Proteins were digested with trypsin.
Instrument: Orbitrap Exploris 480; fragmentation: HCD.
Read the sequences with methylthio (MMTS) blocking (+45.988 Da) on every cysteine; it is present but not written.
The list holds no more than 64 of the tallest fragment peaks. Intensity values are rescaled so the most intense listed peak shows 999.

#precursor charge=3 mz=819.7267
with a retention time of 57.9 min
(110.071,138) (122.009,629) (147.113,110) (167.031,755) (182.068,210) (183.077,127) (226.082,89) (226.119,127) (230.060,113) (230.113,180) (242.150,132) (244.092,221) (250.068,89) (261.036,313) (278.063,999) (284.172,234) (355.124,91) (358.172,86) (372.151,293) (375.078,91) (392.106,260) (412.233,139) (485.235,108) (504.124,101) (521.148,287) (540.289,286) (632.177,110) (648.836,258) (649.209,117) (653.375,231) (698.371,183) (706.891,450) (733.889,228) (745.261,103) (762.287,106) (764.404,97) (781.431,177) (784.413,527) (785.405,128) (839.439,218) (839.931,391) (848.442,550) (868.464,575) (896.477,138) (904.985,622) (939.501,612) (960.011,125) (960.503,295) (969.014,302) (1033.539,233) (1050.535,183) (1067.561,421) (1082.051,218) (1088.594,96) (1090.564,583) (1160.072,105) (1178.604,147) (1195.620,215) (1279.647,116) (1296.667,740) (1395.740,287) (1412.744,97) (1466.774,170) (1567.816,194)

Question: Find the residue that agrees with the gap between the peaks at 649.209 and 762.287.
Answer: The observed gap, 113.078, agrees with the residue mass of leucine or isoleucine (L/I), 113.084.

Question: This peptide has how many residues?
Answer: The peptide is 21 residues long.

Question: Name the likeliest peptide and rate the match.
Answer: CQNEQLQTAVTQQASQIQQHK
Match confidence: 99%

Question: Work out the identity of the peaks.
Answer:
147.113 → y1 +K
284.172 → y2 +H
412.233 → y3 +Q
540.289 → y4 +Q
653.375 → y5 +I
781.431 → y6 +Q
868.464 → y7 +S
939.501 → y8 +A
1067.561 → y9 +Q
1195.620 → y10 +Q
1296.667 → y11 +T
648.836 → y11^2
1395.740 → y12 +V
698.371 → y12^2
1466.774 → y13 +A
733.889 → y13^2
1567.816 → y14 +T
784.413 → y14^2
848.442 → y15^2 +Q
904.985 → y16^2 +L
969.014 → y17^2 +Q
1033.539 → y18^2 +E
1090.564 → y19^2 +N
278.063 → b2 +CQ
392.106 → b3 +N
521.148 → b4 +E
649.209 → b5 +Q
762.287 → b6 +L
764.404 → y6-NH3
1050.535 → y9-NH3
1279.647 → y11-NH3
839.439 → y15-H2O^2
839.931 → y15-NH3^2
896.477 → y16-NH3^2
960.011 → y17-H2O^2
960.503 → y17-NH3^2
1082.051 → y19-NH3^2
261.036 → b2-NH3
375.078 → b3-NH3
504.124 → b4-NH3
632.177 → b5-NH3
745.261 → b6-NH3
122.009 → a1
250.068 → a2
226.082 → int(NE-H2O)
230.113 → int(QT)
242.150 → int(QL)
244.092 → int(NE)
358.172 → int(TQQ)
372.151 → int(QNE)
485.235 → int(NEQL)
110.071 → immonium H

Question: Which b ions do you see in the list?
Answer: b2, b3, b4, b5 and b6.

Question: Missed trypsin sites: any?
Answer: No.

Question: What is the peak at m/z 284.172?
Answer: That's y2 at m/z 284.172, in other words the last 2 residues (HK), charge 1+.